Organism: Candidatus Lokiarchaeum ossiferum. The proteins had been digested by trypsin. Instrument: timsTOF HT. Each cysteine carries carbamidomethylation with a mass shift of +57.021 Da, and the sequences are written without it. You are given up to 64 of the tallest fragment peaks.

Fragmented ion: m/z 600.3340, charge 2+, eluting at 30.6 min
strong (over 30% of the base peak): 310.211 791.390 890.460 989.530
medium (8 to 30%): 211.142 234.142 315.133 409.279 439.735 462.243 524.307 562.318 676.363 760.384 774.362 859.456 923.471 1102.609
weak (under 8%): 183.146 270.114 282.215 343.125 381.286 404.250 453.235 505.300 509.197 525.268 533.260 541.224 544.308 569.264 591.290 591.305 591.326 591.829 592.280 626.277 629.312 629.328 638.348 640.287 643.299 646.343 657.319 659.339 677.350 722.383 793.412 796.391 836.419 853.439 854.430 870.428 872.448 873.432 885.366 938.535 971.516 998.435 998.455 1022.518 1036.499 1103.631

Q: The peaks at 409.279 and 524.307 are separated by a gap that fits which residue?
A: Measured gap 115.028 versus residue mass 115.027: a match to aspartate (D).

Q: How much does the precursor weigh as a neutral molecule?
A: With 1.00728 as the proton mass, (m/z − 1.00728) × 2 = 1198.653 Da.

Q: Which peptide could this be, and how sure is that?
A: PLVVDNGTGISK
Probability: 99%

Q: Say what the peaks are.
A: 183.146 a2; 211.142 b2; 234.142 y2; 282.215 a3; 310.211 b3; 381.286 a4; 404.250 y4; 409.279 b4; 505.300 y5; 524.307 b5; 544.308 y6-H2O; 562.318 y6; 591.326 precursor-H2O++; 591.829 precursor-NH3++; 638.348 b6; 659.339 y7-NH3; 676.363 y7; 677.350 b7-H2O; 774.362 y8-NH3; 791.390 y8; 836.419 b9-NH3; 853.439 b9; 872.448 y9-H2O; 873.432 y9-NH3; 890.460 y9; 971.516 y10-H2O; 989.530 y10; 1102.609 y11

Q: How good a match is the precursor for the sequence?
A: Since the calculated m/z is 600.3352, the error works out to -1.9 ppm.